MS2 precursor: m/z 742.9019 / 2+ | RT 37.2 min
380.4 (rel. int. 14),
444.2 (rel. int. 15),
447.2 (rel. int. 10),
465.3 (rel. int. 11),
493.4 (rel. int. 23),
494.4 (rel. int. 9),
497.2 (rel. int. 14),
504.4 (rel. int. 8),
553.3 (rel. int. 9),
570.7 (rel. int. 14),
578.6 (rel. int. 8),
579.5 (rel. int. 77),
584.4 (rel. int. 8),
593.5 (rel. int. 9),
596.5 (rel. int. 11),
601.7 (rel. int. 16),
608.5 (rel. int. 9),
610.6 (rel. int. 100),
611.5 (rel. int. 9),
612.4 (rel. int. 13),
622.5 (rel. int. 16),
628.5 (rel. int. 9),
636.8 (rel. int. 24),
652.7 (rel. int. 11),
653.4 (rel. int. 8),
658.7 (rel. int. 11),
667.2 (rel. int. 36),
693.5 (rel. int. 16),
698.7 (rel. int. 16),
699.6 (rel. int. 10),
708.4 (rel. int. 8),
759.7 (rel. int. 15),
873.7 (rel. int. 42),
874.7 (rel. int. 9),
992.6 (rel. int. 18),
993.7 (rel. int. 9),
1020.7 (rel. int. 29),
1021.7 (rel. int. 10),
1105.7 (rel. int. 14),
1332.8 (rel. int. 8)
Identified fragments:
380.4 → y3
465.3 → b4
493.4 → y4
494.4 → y4 13C
579.5 → y9^2+
584.4 → a5
610.6 → b10^2+
612.4 → b5
622.5 → y5
636.8 → y10^2+
667.2 → b11^2+
693.5 → y11^2+
759.7 → y6
873.7 → y7
874.7 → y7 13C
992.6 → b8
993.7 → b8 13C
1020.7 → y8
1021.7 → y8 13C
1105.7 → b9
1332.8 → b11
Peptide candidates:
1) VLDHFNHEINIK(+6) 99%
PTMs: a heavy SILAC label on K12 | Formula: C61[13C]6H103N19O19 | Calculated monoisotopic mass: 1483.7879 Da | Precursor error: +0.9 ppm | Bond coverage: 11 of 11 | Order not shown by the fragments: none

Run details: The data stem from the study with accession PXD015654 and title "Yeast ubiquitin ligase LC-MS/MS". Derived from Saccharomyces cerevisiae. Sample conditions: material: cells; medium: synthetic complete medium (SILAC light/heavy); time: early logarithmic phase. Proteolysis: trypsin. Note that the data were acquired on LTQ Orbitrap Velos with CID fragmentation. Fragment masses are of low resolution, good to about 0.5 m/z.